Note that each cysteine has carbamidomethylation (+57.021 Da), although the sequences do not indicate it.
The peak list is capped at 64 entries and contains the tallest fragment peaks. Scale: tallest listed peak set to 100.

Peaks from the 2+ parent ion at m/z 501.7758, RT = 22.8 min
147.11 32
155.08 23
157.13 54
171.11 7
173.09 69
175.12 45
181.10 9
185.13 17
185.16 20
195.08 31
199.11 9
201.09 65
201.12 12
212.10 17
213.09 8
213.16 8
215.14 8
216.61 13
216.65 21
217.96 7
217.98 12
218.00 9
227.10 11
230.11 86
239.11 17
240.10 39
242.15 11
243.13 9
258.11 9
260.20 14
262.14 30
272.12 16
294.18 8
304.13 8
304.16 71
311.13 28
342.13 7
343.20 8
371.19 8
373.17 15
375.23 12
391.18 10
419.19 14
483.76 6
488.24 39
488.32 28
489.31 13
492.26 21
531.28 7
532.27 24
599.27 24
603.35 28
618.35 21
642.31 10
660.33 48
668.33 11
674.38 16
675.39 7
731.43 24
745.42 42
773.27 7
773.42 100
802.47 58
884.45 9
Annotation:
147.11  y1 +K
260.20  y2 +I
618.35  y5 +EQT
731.43  y6 +L
802.47  y7 +A
201.09  b2 +AE
272.12  b3 +A
642.31  b6 +LEQ
173.09  a2
371.19  internal LEQ
Assignment: AEALEQTIK - 99%
Modifications: none
Chemical formula: C43H75N11O16
Error: -2.3 ppm
Cleavages seen: 6 of 8
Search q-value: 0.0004
From protein: Microtubule associated protein 1A (MAP1A, A0A3Q1M9Z4)
Protein positions: 1879-1887
Protein's organism: Bos taurus
Measured neutral mass: 1001.537 Da
Order not fixed by the main ion series: A1-E2, E5-Q6
Probably mixed in: TQLQLDER, charge 2, m/z 501.76; its peaks: y1 175.12, b2 230.11, y2 304.16, b3 343.20, y3 419.19, y4 532.27, y5 660.33, y6 773.42

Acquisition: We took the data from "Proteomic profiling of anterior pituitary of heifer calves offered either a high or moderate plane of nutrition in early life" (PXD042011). Sample from Bos taurus. Digestion was done with trypsin. Acquisition: HCD on Q Exactive HF.